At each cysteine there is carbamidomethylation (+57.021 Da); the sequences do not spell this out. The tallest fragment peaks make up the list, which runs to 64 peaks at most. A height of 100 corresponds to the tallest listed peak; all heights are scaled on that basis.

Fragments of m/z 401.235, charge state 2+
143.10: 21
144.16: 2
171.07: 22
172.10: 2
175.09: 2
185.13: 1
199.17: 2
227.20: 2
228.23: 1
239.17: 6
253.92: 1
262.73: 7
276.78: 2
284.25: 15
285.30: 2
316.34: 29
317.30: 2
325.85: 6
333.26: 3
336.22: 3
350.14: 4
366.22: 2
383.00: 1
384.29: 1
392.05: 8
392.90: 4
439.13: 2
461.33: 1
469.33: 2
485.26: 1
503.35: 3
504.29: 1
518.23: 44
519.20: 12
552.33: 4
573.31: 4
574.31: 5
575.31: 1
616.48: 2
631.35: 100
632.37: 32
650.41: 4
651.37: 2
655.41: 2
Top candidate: GILGQWK (prob. 99%)
Modified residues: none; Elemental formula: C38H60N10O9; Calculated monoisotopic mass: 800.4545 Da; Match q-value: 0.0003; Order not shown by the fragments: G1-I2, G4-Q5, W6-K7
Peak labels: {"a2": 143.10, "b2": 171.07, "b3": 284.25, "y5++": 316.34, "y2": 333.26, "y4": 518.23, "y4 isotope": 519.20, "y5": 631.35, "y5 isotope": 632.37}

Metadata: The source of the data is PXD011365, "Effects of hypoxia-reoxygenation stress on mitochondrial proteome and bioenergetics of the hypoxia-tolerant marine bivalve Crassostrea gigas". Source species: Magallana gigas. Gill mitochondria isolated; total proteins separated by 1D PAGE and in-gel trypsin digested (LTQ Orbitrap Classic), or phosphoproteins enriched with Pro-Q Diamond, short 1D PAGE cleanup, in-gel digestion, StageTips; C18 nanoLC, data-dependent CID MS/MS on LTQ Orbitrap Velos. Conditions of this sample: material: gill mitochondria; extract: phosphoprotein-enriched mitochondrial proteins. Digest: trypsin. Low-resolution MS/MS; allow 0.5 m/z on fragment masses.